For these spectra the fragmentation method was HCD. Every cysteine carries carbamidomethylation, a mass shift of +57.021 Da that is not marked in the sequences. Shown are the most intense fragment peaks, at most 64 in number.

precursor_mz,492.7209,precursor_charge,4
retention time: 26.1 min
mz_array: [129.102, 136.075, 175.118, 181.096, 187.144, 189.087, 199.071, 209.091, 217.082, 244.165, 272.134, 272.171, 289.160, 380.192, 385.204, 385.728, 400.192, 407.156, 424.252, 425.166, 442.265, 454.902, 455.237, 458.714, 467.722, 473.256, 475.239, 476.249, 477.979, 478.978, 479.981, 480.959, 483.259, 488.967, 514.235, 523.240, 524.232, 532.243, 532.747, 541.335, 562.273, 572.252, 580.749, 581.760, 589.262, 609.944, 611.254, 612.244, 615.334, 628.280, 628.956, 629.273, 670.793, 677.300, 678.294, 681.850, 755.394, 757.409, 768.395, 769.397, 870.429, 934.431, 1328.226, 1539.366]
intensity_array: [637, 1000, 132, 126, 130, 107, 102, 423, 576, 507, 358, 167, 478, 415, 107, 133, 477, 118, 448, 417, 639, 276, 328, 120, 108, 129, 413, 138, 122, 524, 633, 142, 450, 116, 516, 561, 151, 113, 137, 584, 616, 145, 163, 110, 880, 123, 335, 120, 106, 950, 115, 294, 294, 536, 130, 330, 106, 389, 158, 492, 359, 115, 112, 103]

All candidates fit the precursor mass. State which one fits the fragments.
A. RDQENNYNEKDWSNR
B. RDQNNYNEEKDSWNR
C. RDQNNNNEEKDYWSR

Option B.

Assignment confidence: high
Fragment annotation: 175.118: y1, 289.160: y2, 475.239: y3, 562.273: y4, 677.300: y5, 934.431: y7, 467.722: y7²⁺, 532.243: y8²⁺, 589.262: y9²⁺, 670.793: y10²⁺, 272.134: b2, 400.192: b3, 514.235: b4, 628.280: b5, 458.714: y7-H2O²⁺, 523.240: y8-H2O²⁺, 580.749: y9-NH3²⁺, 611.254: b5-NH3, 407.156: int YNE, 136.075: Imm-Y, 532.747: y8²⁺ isotope